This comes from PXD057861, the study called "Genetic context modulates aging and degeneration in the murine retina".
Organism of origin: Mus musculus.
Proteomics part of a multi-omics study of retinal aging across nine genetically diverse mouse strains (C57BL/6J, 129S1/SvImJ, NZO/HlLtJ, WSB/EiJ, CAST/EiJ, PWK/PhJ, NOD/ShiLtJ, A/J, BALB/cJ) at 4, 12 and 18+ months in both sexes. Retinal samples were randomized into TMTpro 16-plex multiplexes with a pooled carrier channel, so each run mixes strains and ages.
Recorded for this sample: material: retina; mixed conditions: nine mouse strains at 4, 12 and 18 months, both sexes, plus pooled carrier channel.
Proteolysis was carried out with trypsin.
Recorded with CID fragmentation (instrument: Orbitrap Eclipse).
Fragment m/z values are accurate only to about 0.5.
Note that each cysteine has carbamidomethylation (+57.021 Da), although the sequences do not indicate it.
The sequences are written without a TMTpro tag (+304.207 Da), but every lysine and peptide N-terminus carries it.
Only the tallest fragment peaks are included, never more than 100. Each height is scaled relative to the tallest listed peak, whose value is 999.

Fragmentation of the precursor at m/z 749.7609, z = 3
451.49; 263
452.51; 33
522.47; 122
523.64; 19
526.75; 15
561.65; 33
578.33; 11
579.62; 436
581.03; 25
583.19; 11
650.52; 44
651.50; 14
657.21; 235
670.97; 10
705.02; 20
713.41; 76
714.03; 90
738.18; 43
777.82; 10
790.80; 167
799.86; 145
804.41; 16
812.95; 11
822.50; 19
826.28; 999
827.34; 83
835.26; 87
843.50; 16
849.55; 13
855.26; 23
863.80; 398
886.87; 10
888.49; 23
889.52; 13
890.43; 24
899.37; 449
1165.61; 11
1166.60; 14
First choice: INQEVYNFLATAGAK 99%
Formula: C90[13C]14H165N21[15N]4O29; Calculated monoisotopic mass: 2246.2556 Da; Intensity explained: 88%; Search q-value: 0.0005; From protein: Aconitate hydratase, mitochondrial (Aco2, Q99KI0); Protein positions: 146-160; Taxon: Mus musculus; Termini: one end was not made by the enzyme; Residues the ladder does not order: I1-V5, Y6-F8, A10-T11
Peak labels:
451.49	y1
522.47	y2
579.62	y3
650.52	y4
888.49	b5
657.21	b8^2+
713.41	b9^2+
799.86	b11^2+
835.26	b12^2+
863.80	b13^2+
899.37	b14^2+
561.65	y3-H2O
790.80	b11-H2O^2+
826.28	b12-H2O^2+
452.51	y1 isotope
523.64	y2 isotope
651.50	y4 isotope
889.52	b5 isotope